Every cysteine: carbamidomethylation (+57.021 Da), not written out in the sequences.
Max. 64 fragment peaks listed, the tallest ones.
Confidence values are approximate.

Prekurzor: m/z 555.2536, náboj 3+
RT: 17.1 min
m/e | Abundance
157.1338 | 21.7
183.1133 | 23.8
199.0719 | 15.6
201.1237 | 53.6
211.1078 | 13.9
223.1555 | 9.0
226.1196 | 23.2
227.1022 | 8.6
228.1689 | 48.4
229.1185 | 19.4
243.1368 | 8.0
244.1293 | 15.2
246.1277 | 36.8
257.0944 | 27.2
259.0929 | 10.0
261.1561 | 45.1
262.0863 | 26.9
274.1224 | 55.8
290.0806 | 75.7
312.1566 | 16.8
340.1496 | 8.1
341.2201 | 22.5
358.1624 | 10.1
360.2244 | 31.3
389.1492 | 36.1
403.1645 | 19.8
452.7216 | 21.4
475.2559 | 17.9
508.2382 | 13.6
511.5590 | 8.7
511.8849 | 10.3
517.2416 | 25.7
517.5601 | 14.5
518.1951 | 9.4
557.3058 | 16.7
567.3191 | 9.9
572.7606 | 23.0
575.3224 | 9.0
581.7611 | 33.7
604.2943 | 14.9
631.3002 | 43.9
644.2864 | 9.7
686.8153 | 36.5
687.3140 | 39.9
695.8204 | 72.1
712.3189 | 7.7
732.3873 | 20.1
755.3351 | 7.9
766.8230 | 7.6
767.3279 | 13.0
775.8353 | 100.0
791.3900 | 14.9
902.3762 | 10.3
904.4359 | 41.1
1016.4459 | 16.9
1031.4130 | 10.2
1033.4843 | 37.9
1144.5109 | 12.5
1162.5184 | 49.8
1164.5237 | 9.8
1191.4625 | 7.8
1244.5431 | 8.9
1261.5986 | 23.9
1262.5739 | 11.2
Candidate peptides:
* LCEVEEGDKEDVNK	firm, 99%
PTMs: only the fixed ones
Molecular formula: C67H110N18O29S
Theoretical neutral mass: 1662.7407 Da
Precursor error: -1.0 ppm
Matched intensity: 75%
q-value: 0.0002
Protein match: Aldehyde dehydrogenase 1A1 (ALDH1A1, P15437)
Protein positions: 49-62
Protein's organism: Equus caballus
Explained peaks:
- 201.1237: internal EV-CO
- 211.1078: internal EV-H2O
- 229.1185: internal EV
- 244.1293: y2-NH3
- 246.1277: a2
- 259.0929: internal EE
- 261.1561: y2
- 262.0863: internal CE-CO
- 274.1224: b2
- 290.0806: internal CE
- 340.1496: internal EVE-H2O
- 358.1624: internal EVE
- 360.2244: y3
- 389.1492: internal CEV
- 403.1645: b3
- 452.7216: y8^2
- 475.2559: y4
- 508.2382: y9-H2O^2
- 517.2416: y9^2
- 517.5601: y13^3
- 518.1951: internal CEVE
- 572.7606: y10-H2O^2
- 581.7611: y10^2
- 604.2943: y5
- 631.3002: y11^2
- 686.8153: y12-H2O^2
- 687.3140: y12-NH3^2
- 695.8204: y12^2
- 732.3873: y6
- 766.8230: y13-H2O^2
- 767.3279: y13-NH3^2
- 775.8353: y13^2
- 904.4359: y8
- 1016.4459: y9-NH3
- 1033.4843: y9
- 1144.5109: y10-H2O
- 1162.5184: y10
- 1261.5986: y11

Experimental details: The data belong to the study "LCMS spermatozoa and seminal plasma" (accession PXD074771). The analysed material came from Equus caballus. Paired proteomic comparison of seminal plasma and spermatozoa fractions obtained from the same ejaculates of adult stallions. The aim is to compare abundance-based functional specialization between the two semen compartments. Experimental condition: material: spermatozoa (semen pellet). The proteins underwent trypsin digestion. Acquisition details: instrument Q Exactive HF, fragmentation HCD.